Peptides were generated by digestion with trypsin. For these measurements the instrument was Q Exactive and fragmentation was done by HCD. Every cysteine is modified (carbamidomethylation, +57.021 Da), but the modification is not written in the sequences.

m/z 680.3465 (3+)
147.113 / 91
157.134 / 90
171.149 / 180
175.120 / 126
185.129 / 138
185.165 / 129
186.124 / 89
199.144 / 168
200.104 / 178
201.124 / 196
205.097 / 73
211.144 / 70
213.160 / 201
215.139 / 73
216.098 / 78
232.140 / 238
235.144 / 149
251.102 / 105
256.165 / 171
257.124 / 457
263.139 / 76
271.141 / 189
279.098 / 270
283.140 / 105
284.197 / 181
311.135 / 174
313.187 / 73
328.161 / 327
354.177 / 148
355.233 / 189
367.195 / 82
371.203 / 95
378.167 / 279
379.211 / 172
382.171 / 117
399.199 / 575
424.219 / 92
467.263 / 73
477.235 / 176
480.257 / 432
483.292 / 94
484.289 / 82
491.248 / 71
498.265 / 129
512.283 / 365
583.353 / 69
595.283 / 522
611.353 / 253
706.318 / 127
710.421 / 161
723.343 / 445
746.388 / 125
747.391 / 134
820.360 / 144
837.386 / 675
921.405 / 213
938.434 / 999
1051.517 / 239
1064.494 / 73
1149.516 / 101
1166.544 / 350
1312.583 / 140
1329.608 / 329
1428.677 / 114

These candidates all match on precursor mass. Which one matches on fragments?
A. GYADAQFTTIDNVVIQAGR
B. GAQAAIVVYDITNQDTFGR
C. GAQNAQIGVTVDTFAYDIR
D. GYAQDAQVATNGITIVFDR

Answer: B (GAQAAIVVYDITNQDTFGR). A count of matched b and y ions gives 2 for A, 18 for B, 2 for C and 1 for D.

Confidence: firm
Assigned peaks: 157.134 AI-CO internal; 171.149 VV-CO internal; 175.120 y1; 185.129 AI internal; 185.165 IV-CO internal; 199.144 VV internal; 200.104 AQ internal; 205.097 FG internal; 213.160 IV internal; 215.139 IT internal; 216.098 TN internal; 232.140 y2; 235.144 VY-CO internal; 251.102 YD-CO internal; 256.165 AAI internal; 257.124 b3; 263.139 VY internal; 271.141 AQA internal; 279.098 YD internal; 284.197 AIV internal; 311.135 b4-NH3; 328.161 b4; 355.233 AAIV internal; 371.203 a5; 378.167 VYD internal; 379.211 y3; 382.171 b5-NH3; 399.199 b5; 477.235 VVYD internal; 480.257 y4; 484.289 a6; 491.248 VYDI internal; 512.283 b6; 583.353 a7; 595.283 y5; 611.353 b7; 706.318 y6-NH3; 710.421 b8; 723.343 y6; 820.360 y7-NH3; 837.386 y7; 921.405 y8-NH3; 938.434 y8; 1051.517 y9; 1149.516 y10-NH3; 1166.544 y10; 1312.583 y11-NH3; 1329.608 y11; 1428.677 y12